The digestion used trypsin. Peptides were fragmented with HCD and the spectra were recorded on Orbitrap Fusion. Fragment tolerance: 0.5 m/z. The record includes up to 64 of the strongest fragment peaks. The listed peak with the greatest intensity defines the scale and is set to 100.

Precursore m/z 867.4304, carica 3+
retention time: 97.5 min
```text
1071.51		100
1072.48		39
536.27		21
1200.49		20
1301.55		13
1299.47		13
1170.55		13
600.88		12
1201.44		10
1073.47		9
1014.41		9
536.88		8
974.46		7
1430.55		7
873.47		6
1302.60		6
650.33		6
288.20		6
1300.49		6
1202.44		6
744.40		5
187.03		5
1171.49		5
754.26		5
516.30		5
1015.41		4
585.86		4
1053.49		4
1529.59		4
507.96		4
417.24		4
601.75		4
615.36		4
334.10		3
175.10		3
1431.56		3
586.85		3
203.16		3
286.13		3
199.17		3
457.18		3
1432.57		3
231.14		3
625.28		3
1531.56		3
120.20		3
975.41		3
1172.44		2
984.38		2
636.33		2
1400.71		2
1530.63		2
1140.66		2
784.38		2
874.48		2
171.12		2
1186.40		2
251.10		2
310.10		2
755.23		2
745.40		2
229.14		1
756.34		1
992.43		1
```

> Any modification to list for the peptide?
No, none.

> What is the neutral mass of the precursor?
Result 2599.269 Da; calc: (m/z − 1.00728) × 3.

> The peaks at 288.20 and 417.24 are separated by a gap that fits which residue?
Taking the difference yields 129.04, in agreement with glutamate (E), residue mass 129.04.

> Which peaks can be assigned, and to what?
175.10 [y1], 288.20 [y2], 417.24 [y3], 516.30 [y4], 615.36 [y5], 744.40 [y6], 873.47 [y7], 974.46 [y8], 1071.51 [y9], 1170.55 [y10], 585.86 [y10 2+], 1301.55 [y11], 1400.71 [y12], 251.10 [b2], 625.28 [b5], 754.26 [b6], 1014.41 [b8], 1200.49 [b10], 600.88 [b10 2+], 1299.47 [b11], 650.33 [b11 2+], 1430.55 [b12], 984.38 [b17-H2O 2+], 536.27 [b9 2+ or y9 2+], 745.40 [y6 M+1], 755.23 [b6 M+1], 874.48 [y7 M+1], 975.41 [y8 M+1], 1015.41 [b8 M+1], 1072.48 [y9 M+1], 1171.49 [y10 M+1], 1201.44 [b10 M+1], 1300.49 [b11 M+1], 1302.60 [y11 M+1], 1431.56 [b12 M+1]

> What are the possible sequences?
{"LHNMEELFGEVMVPTEEVVEIR": "99%"}

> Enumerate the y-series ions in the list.
y1, y2, y3, y4, y5, y6, y7, y8, y9, y10, y11 and y12.

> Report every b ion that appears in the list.
b2, b5, b6, b8, b10, b11 and b12.